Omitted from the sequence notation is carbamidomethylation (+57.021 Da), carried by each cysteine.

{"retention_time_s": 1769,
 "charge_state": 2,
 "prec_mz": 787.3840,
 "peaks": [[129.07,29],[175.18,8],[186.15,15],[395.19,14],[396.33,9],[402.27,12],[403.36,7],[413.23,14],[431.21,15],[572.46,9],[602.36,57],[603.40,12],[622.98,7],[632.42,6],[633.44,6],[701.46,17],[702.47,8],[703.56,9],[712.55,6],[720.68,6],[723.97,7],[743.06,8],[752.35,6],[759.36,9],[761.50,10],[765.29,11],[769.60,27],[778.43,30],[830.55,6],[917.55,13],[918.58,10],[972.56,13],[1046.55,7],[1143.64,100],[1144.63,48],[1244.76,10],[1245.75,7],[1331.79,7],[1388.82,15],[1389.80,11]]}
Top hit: GKGSTPESEVPGSWR
ID confidence: very strong
Competing matches: none
PTMs: none
Elemental formula: C67H104N20O24
Precursor error: +0.1 ppm
Intensity explained: 72%
Backbone bonds with an ion: 11 of 14
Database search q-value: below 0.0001
Source protein: Uncharacterized protein (TGME49_314080, A0A125YNQ9)
Taxon: Toxoplasma gondii
Observed mass: 1572.753 Da
Assigned peaks: y1+ at 175.18 | b2+ at 186.15 | b5-H2O+ at 413.23 | b5+ or y3-NH3+ at 431.21 | y10++ at 572.46 | y5+ at 602.36 | y5+ isotope at 603.40 | y11++ at 622.98 | y6+ at 701.46 | y6+ isotope at 702.47 | y14++ at 759.36 | precursor-H2O++ at 778.43 | y7+ at 830.55 | y8+ at 917.55 | y8+ isotope at 918.58 | b10+ at 972.56 | y9+ at 1046.55 | y10+ at 1143.64 | y10+ isotope at 1144.63 | y11+ at 1244.76 | y11+ isotope at 1245.75 | y12+ at 1331.79 | y13+ at 1388.82 | y13+ isotope at 1389.80

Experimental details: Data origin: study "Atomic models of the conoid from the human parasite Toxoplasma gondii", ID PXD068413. Species sampled: Toxoplasma gondii. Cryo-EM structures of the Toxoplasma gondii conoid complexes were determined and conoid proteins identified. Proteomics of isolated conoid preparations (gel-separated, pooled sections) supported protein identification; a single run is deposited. The proteins underwent trypsin digestion. Instrument: Orbitrap Eclipse. The fragment scans are low resolution (about ±0.5 m/z).